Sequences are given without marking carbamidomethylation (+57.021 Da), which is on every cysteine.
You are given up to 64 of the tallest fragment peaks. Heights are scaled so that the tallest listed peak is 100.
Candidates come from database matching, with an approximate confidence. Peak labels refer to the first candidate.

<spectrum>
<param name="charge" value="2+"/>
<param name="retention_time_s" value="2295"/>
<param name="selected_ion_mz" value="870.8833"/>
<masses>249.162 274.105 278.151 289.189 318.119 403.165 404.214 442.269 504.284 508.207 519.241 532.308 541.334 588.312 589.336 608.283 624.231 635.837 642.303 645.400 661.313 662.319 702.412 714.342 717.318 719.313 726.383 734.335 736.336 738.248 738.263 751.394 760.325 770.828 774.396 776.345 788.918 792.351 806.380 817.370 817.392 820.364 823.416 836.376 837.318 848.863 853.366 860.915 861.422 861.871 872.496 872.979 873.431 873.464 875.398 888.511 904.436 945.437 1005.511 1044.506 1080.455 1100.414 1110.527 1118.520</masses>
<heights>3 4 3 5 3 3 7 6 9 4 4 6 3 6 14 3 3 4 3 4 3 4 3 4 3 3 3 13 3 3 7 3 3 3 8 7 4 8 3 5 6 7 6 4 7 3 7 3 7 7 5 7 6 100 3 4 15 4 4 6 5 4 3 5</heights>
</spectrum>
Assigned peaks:
274.105 b(3)
289.189 y(3)
404.214 y(4)
508.207 b(5)
519.241 y(5)
608.283 y(12)-H2O++
734.335 y(14)++
738.263 b(7)
861.871 precursor-H2O++
1118.520 y(11)
Candidates:
#1 ASDSFDDAKDAVN(deam)DAAK, 0.75

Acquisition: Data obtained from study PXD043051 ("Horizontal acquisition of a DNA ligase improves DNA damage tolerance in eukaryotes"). organism=Adineta vaga. Recorded for this sample: material: whole animal soluble protein extract. Proteolysis: trypsin. The mass spectrometer was timsTOF Pro.